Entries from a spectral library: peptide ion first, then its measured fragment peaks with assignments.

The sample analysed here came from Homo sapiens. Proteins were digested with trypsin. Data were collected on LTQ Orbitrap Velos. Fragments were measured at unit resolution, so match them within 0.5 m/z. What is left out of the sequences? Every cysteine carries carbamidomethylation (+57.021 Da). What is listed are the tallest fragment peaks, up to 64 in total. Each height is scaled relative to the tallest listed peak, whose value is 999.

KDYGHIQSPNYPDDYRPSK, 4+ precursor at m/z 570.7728
502.78/999
496.78/422
753.58/414
460.64/285
744.56/274
489.34/270 y8²⁺
718.02/237 y18³⁺
503.59/232
720.12/187 y12²⁺
325.91/175 y5²⁺
718.84/158
676.27/148 y11²⁺
652.54/140 b11²⁺
490.54/130
451.48/118 y11³⁺
977.51/118 y8
541.16/116
784.02/113 y13²⁺
544.52/112 b14³⁺
601.22/94 b5
697.09/87
683.11/83 b17³⁺
816.40/83
666.48/81
525.27/81
754.60/79
712.27/79
735.64/76
708.05/73
667.82/72
644.03/72
538.23/72
710.96/69
624.40/69
481.21/69
383.40/67
978.51/67 y8 isotope
521.47/65
668.97/63
680.69/63
534.17/62
518.46/62
672.32/60
688.11/60
650.46/59 y5
721.06/56
529.09/55
776.27/55
547.12/54
543.42/53
775.17/52
727.51/52
499.76/51
677.01/50
745.45/50
497.84/49
531.85/49
545.35/49
880.39/49 y7
535.21/49
766.72/49
527.87/49
755.73/48
584.33/47
Certainty: very strong